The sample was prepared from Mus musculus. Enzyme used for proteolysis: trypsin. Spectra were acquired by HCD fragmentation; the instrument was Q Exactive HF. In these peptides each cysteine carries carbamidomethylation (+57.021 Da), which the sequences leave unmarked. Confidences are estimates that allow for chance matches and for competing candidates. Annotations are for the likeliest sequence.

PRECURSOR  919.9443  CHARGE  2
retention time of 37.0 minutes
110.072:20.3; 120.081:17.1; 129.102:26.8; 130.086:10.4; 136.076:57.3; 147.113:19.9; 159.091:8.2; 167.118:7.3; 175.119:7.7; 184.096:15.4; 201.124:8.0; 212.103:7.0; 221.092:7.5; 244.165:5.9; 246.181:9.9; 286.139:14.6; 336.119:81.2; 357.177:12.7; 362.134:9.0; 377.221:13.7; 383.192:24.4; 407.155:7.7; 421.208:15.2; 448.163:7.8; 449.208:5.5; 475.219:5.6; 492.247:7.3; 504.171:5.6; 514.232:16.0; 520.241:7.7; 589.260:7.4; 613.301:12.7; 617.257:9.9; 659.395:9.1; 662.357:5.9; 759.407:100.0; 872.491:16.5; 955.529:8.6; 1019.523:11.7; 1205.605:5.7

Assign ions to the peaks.
y1-H2O = 129.10, y1-NH3 = 130.09, Y immonium = 136.08, y1 = 147.11, W immonium = 159.09, b2 = 221.09, y2 = 246.18, internal GK(+100.02) = 286.14, b3 = 336.12, internal GDLA = 357.18, y3 = 377.22, internal PGK(+100.02) = 383.19, a4 = 421.21, internal NWM(+15.99) = 448.16, b4 = 449.21, a5 = 492.25, internal PGK(+100.02)M = 514.23, b5 = 520.24, internal PGK(+100.02)MV = 613.30, b6-NH3 = 617.26, y5 = 662.36, y6 = 759.41, y7 = 872.49, y8-CH4SO = 955.53, y8 = 1019.52, y9 = 1205.61

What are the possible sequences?
YGDLANWM(+15.99)IPGK(+100.02)MVK, probability 0.99